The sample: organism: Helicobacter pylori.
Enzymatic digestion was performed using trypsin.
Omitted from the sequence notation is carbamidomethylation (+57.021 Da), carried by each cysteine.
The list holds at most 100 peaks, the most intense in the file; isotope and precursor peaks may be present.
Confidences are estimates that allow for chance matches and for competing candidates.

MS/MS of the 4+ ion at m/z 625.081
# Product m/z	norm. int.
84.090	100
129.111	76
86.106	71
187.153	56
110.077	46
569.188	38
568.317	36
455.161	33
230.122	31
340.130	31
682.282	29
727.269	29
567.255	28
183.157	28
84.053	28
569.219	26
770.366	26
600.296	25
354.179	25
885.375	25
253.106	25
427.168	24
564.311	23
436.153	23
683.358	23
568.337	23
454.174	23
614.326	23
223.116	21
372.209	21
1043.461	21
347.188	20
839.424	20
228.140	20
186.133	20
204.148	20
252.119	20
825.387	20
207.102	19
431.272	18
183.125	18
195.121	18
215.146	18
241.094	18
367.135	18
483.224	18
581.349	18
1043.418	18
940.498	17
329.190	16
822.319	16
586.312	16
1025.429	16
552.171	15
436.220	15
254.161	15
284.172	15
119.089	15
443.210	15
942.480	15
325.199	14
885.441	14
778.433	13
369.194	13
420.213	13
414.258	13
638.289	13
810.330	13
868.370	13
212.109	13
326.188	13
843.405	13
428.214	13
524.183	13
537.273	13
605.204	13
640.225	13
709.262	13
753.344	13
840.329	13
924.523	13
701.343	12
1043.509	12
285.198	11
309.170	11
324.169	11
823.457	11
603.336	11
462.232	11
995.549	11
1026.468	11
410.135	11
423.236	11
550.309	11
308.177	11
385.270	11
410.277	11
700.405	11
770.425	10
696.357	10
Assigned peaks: -
Rank 1: no confident match
Precursor neutral mass: 2496.295 Da